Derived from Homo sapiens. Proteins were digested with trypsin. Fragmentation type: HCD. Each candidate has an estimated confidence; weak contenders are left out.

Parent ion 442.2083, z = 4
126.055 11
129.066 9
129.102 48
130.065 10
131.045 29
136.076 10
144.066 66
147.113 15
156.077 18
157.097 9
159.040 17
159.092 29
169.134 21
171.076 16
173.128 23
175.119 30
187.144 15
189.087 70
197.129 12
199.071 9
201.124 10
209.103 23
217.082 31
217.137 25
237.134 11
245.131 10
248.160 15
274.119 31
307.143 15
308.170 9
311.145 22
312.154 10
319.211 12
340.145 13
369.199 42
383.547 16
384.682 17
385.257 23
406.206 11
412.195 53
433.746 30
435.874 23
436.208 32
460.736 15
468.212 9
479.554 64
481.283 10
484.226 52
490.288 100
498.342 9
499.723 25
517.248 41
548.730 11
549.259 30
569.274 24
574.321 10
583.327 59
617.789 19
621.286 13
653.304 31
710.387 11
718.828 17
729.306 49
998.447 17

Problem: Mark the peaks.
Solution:
175.119 → y1
369.199 → y3
484.226 → y4
621.286 → y5
311.145 → y5^2
499.723 → y8^2
549.259 → y9^2
617.789 → y10^2
412.195 → y10^3
653.304 → y11^2
435.874 → y11^3
718.828 → y12^2
479.554 → y12^3
517.248 → y13^3
217.082 → b2
199.071 → b2-18
312.154 → b3-18
189.087 → a2
308.170 → int AHV
340.145 → int MAH
436.208 → y11^3+i

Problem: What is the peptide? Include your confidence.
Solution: DTIMAHVTEFHN(+0.98)GHR
Reliability: almost certain
Could also be: nothing close

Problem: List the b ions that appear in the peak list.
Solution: b2.

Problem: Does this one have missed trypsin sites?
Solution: None were missed.

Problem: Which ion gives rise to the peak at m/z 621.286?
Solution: m/z 621.286 is due to y5, that is, the last 5 residues (HNGHR), charge 1+.

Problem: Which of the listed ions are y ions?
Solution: y1, y3, y4, y5, y8, y9, y10, y11, y12 and y13.